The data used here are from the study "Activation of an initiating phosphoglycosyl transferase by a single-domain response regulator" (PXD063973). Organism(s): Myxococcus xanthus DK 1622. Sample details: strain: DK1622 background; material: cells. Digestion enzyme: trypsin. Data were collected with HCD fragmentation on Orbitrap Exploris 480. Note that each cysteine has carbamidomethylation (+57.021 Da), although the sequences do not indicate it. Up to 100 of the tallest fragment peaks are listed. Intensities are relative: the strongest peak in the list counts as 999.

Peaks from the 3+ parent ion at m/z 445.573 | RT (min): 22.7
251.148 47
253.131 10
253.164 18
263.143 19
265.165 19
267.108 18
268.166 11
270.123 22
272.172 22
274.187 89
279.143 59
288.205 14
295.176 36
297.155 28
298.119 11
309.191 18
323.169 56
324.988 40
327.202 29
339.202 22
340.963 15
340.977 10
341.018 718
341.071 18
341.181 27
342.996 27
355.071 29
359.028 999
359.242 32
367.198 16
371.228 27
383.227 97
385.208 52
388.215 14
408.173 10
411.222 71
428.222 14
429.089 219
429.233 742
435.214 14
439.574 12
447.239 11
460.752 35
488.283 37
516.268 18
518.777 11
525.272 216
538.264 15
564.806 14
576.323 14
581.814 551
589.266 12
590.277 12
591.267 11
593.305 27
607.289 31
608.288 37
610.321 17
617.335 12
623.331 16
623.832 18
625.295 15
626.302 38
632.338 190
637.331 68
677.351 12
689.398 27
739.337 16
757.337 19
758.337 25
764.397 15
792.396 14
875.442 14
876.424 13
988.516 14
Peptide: ATLERFEEALR
Reliability: almost certain, 99%
Mods: none
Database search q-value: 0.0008
Source protein: Tetratricopeptide repeat protein (MXAN_3218, Q1D7F6)
Observed mass: 1333.697 Da
Peptide ends: one end was not made by the enzyme
Order not shown by the fragments: L10-R11
Explained peaks: 268.166: b3-H2O, 288.205: y2, 359.242: y3, 388.215: y9(3+), 439.574: p-H2O(3+), 460.752: y7(2+), 488.283: y4, 516.268: y8-H2O(2+), 525.272: y8(2+), 581.814: y9(2+), 617.335: y5, 623.331: y10-H2O(2+), 623.832: y10-NH3(2+), 632.338: y10(2+), 764.397: y6